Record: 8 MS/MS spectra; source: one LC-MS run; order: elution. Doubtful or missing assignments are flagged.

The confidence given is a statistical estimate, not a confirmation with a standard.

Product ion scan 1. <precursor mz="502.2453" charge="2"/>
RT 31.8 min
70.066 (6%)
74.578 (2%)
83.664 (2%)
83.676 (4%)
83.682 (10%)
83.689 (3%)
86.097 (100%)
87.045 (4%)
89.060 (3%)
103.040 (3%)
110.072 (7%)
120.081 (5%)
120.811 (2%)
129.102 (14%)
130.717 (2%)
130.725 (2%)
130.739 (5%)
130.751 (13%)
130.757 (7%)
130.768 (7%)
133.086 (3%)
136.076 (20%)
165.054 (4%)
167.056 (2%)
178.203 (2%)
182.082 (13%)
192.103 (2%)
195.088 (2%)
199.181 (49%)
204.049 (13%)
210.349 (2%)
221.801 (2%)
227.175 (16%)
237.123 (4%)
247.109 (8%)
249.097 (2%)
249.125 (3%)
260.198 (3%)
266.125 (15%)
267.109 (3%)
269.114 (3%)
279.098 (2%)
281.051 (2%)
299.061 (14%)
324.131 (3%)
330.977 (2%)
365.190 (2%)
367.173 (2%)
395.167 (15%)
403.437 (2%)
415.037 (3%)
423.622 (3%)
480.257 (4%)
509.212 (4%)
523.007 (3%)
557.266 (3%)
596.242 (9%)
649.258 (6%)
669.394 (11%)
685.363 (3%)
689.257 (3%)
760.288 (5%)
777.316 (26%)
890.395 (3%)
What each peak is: y1 at 182.082; y2 at 269.114; y5 at 649.258; y7 at 777.316; y8 at 890.395; b2 at 227.175; y6-17 at 689.257; y7-17 at 760.288; a2 at 199.181; int(GH) at 195.088; int(HE-18) at 249.097; int(AGH) at 266.125; int(HE) at 267.109; int(GHE) at 324.131; int(AGHE) at 395.167; immonium L/I at 86.097; immonium H at 110.072; immonium Y at 136.076
Hits:
1) ILAGHENSY - probable, 85%
2) anything else - unlikely, 15%
Mods: none
Bond coverage: 5 of 8
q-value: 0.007
Measured neutral mass: 1002.476 Da

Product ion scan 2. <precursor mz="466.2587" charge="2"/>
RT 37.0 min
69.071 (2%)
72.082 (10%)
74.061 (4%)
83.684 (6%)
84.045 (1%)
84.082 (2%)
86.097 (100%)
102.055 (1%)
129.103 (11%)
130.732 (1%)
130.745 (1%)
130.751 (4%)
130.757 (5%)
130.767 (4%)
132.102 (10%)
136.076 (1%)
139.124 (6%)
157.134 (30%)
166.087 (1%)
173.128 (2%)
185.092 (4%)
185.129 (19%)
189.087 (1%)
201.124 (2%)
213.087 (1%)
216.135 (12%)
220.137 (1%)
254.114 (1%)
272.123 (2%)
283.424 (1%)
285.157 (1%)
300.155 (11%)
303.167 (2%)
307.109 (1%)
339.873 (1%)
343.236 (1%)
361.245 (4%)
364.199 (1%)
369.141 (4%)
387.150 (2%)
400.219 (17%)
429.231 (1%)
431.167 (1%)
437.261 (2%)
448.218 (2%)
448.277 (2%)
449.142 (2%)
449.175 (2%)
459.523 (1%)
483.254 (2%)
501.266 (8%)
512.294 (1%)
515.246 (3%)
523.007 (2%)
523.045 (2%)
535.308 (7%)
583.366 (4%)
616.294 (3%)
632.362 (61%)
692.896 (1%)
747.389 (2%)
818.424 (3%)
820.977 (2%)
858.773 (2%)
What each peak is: y1 at 132.102; y3 at 361.245; y4 at 448.277; y5 at 535.308; y6 at 632.362; y7 at 747.389; y8 at 818.424; b2 at 185.129; b3 at 300.155; y3-18 at 343.236; a2 at 157.134; int(PS) at 185.092; int(DP) at 213.087; int(SK) at 216.135; int(PSS-18) at 254.114; int(PSS) at 272.123; int(SSK-18) at 285.157; int(SSK) at 303.167; int(DPSS) at 387.150; int(PSSK) at 400.219; int(PSSKT) at 501.266; immonium T at 74.061; immonium K-17 at 84.082; immonium L/I at 86.097
Hits:
1) IADPSSKTL - confident, 99%
Mods: none
Bond coverage: 7 of 8
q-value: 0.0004
Measured neutral mass: 930.503 Da

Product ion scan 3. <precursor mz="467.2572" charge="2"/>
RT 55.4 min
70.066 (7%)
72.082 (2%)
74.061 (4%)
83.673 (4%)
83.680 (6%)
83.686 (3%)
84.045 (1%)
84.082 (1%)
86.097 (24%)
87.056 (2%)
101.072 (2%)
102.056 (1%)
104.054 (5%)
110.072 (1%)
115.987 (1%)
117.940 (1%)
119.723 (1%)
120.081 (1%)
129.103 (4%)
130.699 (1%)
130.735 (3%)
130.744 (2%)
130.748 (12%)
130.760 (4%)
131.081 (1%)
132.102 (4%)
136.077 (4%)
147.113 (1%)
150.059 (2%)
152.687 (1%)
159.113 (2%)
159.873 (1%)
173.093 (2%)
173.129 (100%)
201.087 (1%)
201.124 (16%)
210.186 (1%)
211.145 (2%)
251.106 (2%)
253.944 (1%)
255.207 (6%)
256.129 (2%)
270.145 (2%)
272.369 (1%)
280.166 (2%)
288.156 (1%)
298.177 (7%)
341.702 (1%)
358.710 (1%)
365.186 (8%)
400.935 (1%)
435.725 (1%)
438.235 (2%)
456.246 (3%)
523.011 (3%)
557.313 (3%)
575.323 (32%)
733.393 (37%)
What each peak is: none made
Hits: no confident match
Measured neutral mass: 932.500 Da

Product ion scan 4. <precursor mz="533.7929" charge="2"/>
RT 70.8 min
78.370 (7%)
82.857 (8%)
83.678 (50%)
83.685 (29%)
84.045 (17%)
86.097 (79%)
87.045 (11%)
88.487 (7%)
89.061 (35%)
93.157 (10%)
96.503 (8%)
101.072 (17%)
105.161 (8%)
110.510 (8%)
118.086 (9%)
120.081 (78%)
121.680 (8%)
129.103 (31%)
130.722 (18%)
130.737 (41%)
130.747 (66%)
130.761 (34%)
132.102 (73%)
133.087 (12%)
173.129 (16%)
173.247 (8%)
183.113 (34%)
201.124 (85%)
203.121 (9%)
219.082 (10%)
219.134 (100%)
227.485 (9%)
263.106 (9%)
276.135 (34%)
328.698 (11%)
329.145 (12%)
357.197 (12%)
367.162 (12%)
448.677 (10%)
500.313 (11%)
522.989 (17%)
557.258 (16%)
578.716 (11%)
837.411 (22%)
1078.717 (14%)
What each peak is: none made
Hits: no peptide assigned
Measured neutral mass: 1065.571 Da

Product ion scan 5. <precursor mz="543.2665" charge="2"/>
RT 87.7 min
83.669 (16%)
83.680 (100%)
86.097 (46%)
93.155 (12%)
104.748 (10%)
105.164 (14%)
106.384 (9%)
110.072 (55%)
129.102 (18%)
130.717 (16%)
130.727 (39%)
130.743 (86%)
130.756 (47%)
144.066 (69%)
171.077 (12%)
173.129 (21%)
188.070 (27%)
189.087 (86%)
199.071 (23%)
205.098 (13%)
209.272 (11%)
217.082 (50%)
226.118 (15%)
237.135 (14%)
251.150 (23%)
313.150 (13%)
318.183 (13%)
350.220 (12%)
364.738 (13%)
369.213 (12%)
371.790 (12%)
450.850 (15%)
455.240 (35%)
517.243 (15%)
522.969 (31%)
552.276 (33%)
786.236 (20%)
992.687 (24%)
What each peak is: y1 at 205.098; y2 at 318.183; y3 at 455.240; b2 at 217.082; b2-18 at 199.071; a2 at 189.087; int(IVH) at 350.220; immonium L/I at 86.097; immonium H at 110.072
Hits:
1) DTSDIVHIW - likely, 80%
2) anything else - unlikely, 20%
Measured neutral mass: 1084.518 Da

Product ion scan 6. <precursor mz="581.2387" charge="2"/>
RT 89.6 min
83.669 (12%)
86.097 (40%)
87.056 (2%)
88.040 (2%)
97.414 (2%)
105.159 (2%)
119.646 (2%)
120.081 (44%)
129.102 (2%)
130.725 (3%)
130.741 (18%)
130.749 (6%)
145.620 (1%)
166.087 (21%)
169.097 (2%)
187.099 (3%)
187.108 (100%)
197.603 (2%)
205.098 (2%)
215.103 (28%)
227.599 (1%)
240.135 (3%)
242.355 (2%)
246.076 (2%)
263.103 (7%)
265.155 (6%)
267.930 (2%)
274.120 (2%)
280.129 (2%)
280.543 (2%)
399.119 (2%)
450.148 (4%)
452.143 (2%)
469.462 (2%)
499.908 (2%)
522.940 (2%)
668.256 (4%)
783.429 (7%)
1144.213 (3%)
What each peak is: y1 at 166.087; y2 at 280.129; b2 at 187.108; y2-17 at 263.103; b2-18 at 169.097; immonium N at 87.056; immonium D at 88.040; immonium F at 120.081
Hits:
1) SVQWCYDNF - possible, 45%
2) anything else - possible, 55%
Measured neutral mass: 1160.463 Da

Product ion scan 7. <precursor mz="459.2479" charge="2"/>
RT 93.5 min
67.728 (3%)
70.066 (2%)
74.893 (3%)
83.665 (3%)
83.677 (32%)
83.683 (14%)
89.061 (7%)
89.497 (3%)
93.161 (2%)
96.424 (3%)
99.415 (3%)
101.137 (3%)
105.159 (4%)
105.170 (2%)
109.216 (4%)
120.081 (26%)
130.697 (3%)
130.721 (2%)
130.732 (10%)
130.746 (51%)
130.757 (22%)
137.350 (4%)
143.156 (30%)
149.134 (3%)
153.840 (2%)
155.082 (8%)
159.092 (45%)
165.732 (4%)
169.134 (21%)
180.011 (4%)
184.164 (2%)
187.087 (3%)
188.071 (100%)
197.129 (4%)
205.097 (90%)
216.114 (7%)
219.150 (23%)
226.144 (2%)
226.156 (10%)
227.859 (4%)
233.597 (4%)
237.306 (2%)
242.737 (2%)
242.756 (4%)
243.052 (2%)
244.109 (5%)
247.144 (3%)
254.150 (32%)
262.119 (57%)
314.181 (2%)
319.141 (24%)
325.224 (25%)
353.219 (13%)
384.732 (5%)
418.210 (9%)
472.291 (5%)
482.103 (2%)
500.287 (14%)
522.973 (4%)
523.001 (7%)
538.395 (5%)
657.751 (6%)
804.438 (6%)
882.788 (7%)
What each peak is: y1 at 205.097; y2 at 262.119; y3 at 319.141; y4 at 418.210; b2 at 247.144; b5 at 500.287; y1-18 at 187.087; y2-18 at 244.109; a2 at 219.150; a5 at 472.291; int(VGP) at 254.150; int(VGPV) at 353.219; immonium P at 70.066; immonium F at 120.081; immonium W at 159.092
Hits:
1) FVGPVVGGW - confident, 99%
Mods: none
Bond coverage: 5 of 8
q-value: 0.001
Measured neutral mass: 916.481 Da

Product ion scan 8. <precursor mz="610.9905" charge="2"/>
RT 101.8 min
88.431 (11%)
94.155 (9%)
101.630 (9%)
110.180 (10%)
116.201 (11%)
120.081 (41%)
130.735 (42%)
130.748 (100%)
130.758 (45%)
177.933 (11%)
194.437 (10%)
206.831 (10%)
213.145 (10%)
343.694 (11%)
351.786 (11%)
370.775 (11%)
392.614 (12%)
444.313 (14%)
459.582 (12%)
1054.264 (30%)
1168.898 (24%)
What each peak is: none made
Hits: not identified
Measured neutral mass: 1219.966 Da

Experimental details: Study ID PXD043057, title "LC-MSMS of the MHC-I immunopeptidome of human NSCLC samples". Sample species: Homo sapiens. Which protease was used? None; the peptides were measured undigested. Data were collected on orbitrap.